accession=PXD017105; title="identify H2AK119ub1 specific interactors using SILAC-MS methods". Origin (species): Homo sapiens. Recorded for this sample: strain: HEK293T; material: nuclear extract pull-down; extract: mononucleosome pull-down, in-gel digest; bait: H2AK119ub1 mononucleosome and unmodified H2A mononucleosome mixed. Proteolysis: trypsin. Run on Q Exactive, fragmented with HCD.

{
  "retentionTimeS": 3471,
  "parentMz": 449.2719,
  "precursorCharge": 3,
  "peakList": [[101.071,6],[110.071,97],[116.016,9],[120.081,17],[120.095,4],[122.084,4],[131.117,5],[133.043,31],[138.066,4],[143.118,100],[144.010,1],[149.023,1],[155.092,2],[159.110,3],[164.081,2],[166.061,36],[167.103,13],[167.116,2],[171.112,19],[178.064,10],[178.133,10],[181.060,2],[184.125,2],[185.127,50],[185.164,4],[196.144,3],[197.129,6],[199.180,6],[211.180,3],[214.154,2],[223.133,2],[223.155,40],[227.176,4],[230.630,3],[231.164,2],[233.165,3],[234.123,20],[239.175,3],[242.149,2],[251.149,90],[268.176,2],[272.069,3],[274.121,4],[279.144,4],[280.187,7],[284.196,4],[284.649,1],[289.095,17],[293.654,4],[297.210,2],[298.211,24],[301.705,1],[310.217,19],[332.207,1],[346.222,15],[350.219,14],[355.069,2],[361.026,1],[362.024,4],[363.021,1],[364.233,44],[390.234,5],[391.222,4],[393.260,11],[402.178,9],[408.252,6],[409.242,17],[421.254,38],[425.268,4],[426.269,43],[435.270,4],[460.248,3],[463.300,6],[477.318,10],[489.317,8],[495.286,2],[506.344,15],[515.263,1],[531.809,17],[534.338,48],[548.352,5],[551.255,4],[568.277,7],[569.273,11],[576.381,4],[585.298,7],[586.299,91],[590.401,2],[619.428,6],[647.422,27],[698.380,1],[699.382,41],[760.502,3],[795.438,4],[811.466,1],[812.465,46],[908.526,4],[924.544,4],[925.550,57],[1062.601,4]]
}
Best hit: AVIHLLLC[Carbamidomethyl]QLR[Label:13C(6)15N(4)]
P(correct): 99%
Modifications: carbamidomethylation on C8 and a heavy SILAC label on R11; Elemental formula: C54[13C]6H106N14[15N]4O14S; Calculated monoisotopic mass: 1344.7939 Da; Precursor error: -0.0 ppm; Share of listed intensity explained: 78%; Organism: Homo sapiens; Precursor neutral mass: 1344.794 Da; Stretches of unproven order: A1-V2
Peak assignments: 101.071 is immonium Q, 110.071 is immonium H, 133.043 is immonium C(cam), 143.118 is a2, 167.116 is y1-18, 171.112 is b2, 185.127 is y1, 199.180 is int(LL-28), 214.154 is int(QL-28), 223.155 is int(IH-28), 227.176 is int(LL), 242.149 is int(QL), 251.149 is int(IH), 274.121 is int(LC[Carbamidomethyl]), 284.196 is b3, 289.095 is int(C[Carbamidomethyl]Q), 293.654 is y4(2+), 298.211 is y2, 350.219 is int(VIH), 364.233 is int(IHL), 393.260 is a4, 402.178 is int(LC[Carbamidomethyl]Q), 409.242 is y3-17, 421.254 is b4, 426.269 is y3, 463.300 is int(VIHL), 477.318 is int(IHLL), 506.344 is a5, 515.263 is int(LLC[Carbamidomethyl]Q), 531.809 is y8(2+), 534.338 is b5, 569.273 is y4-17, 586.299 is y4, 619.428 is a6, 647.422 is b6, 699.382 is y5, 760.502 is b7, 795.438 is y6-17, 812.465 is y6, 908.526 is y7-17, 925.550 is y7, 1062.601 is y8